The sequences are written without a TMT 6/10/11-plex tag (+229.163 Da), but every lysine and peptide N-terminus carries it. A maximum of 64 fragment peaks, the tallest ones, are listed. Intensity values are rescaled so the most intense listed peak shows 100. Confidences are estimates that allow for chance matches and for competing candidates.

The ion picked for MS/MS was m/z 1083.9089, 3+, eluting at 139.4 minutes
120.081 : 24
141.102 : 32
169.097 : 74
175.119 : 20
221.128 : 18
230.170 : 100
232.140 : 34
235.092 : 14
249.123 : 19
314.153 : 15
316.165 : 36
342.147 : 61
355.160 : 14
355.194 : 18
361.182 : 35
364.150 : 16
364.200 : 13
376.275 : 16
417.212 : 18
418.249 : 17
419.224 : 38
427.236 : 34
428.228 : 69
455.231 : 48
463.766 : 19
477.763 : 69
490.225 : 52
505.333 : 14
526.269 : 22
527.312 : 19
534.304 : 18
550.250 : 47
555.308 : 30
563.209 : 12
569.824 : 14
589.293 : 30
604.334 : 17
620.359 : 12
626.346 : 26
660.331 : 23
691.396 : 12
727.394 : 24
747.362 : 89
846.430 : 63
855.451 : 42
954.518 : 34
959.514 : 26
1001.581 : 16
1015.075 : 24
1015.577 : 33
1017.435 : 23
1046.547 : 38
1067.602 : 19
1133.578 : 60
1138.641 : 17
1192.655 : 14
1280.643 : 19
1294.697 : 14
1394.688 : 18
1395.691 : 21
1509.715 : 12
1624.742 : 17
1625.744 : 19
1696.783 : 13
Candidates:
- TSHATQVLASLADFKPEQFGLPAFTD 90%
Formula: C143[13C]8H231N33[15N]2O44; Calculated mass: 3248.7123 Da; Explained intensity: 44%; Cleavages seen: 11 of 25; From protein: Probable pseudouridine-5'-phosphatase (Gs1l, Q94529); Precursor neutral mass: 3248.705 Da
Interpreted peaks: 235.092 y2 +TD; 550.250 y5 +PAF; 418.249 b2 +TS; 555.308 b3 +H; 626.346 b4 +A; 727.394 b5 +T; 364.200 b5++; 855.451 b6 +Q; 428.228 b6++; 954.518 b7 +V; 477.763 b7++; 1067.602 b8 +L; 534.304 b8++; 1138.641 b9 +A; 569.824 b9++; 1015.075 b15++; 364.150 y3-H2O; 355.194 b5-H2O++; 419.224 b6-H2O++; 604.334 b10-H2O++; 527.312 a3; 316.165 int(PAF); 355.160 int(PEQ); 417.212 int(PAFT); 620.359 int(DFK); 691.396 int(ADFK); 120.081 immonium F; 230.170 tag ion; 1015.577 b15++ isotope

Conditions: Sample from Drosophila melanogaster. Conditions of this sample: run type: fraction series; strain: w1118; material: thorax (skeletal muscle), male; mixed conditions: age 1 week and 8 weeks; fraction: 7. The peptides result from digestion with trypsin. Data were collected with HCD fragmentation on Orbitrap Fusion.